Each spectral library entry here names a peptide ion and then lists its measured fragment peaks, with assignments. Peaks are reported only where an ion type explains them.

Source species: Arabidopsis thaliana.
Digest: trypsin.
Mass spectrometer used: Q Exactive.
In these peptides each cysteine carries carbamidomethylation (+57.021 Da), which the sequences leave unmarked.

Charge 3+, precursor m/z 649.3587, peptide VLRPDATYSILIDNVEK
picco 717.374 int. 100 (y6)
picco 830.466 int. 95 (y7)
picco 985.517 int. 86 (b9-H2O)
picco 1003.524 int. 78 (b9)
picco 753.428 int. 61 (b7)
picco 604.301 int. 46 (y5)
picco 1116.605 int. 45 (b10)
picco 1088.614 int. 34 (a10)
picco 916.487 int. 34 (b8)
picco 735.412 int. 29 (b7-H2O)
picco 975.525 int. 28 (a9)
picco 493.264 int. 26 (b9-H2O++)
picco 581.339 int. 20 (b5)
picco 489.260 int. 19 (y4)
picco 888.490 int. 16 (a8)
picco 652.380 int. 15 (b6)
picco 943.552 int. 14 (y8)
picco 502.259 int. 12 (b9++)
picco 1030.580 int. 12 (y9)
picco 276.157 int. 10 (y2)
picco 558.807 int. 9 (b10++)
Posterior probability: 99%